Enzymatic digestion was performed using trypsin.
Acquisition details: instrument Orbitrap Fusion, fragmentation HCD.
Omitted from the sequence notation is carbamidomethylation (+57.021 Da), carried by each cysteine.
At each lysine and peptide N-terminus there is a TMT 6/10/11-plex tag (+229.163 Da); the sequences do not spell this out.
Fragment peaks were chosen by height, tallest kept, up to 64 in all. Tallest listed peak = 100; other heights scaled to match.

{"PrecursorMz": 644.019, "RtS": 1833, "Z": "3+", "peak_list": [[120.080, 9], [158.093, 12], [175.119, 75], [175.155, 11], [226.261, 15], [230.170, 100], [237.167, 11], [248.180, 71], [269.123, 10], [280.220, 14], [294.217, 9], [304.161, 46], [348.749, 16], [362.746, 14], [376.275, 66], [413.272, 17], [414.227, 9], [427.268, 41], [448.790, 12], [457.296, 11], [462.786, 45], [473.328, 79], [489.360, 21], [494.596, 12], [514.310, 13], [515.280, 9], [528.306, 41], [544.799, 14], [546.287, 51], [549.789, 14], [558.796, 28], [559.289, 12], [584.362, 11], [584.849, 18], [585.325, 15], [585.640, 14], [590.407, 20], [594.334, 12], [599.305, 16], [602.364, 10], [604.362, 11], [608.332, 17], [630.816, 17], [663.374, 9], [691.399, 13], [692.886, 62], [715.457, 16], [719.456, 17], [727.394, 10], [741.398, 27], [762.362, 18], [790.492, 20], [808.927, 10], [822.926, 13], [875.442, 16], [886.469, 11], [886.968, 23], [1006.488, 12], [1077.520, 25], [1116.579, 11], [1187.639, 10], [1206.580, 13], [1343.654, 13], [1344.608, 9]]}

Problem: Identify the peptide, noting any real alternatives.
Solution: KHEAMITDLEER [99%]

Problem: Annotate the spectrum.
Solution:
  175.119 y1
  304.161 y2
  546.287 y4
  762.362 y6
  875.442 y7
  1006.488 y8
  1077.520 y9
  294.217 b1^2
  362.746 b2^2
  427.268 b3^2
  462.786 b4^2
  528.306 b5^2
  584.849 b6^2
  692.886 b8^2
  158.093 y1-NH3
  230.170 cleaved tag

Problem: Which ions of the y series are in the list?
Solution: y1, y2, y4, y6, y7, y8 and y9.